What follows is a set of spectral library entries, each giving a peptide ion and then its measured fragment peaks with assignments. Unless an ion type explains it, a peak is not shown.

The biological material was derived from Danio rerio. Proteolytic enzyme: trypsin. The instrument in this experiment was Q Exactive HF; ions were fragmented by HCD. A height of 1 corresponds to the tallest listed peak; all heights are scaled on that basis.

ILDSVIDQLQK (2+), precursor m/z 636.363
<pre>
129.103	1.00 <y1-H2O>
130.087	0.40 <y1-NH3>
147.113	0.87 <y1>
199.181	0.77 <a2>
227.176	0.32 <b2>
258.144	0.12 <y2-NH3>
342.203	0.16 <b3>
631.335	0.17 <y5>
744.429	0.41 <y6>
930.521	0.21 <y8>
1027.540	0.43 <y9-H2O>
1045.552	0.69 <y9>
1158.615	0.19 <y10>
</pre>
Probability correct: 0.99

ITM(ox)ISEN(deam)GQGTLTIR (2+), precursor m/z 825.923
<pre>
175.119	0.15 <y1>
215.140	0.06 <b2>
231.079	0.06 <int TM(ox)-H2O>
233.133	0.22 <int M(ox)I-CO>
249.091	0.20 <int TM(ox)>
261.127	0.11 <int M(ox)I>
288.204	0.07 <y2>
344.164	0.19 <b3-H2O>
362.174	0.39 <b3>
389.252	0.09 <y3>
475.259	0.06 <b4>
645.336	0.06 <y12²⁺>
660.406	0.16 <y6>
788.467	0.09 <y7>
845.489	0.33 <y8>
960.512	0.61 <y9>
1071.549	0.08 <y10-H2O>
1089.556	0.37 <y10>
1158.571	0.11 <y11-H2O>
1176.590	1.00 <y11>
1289.674	0.33 <y12>
</pre>
Probability correct: 0.99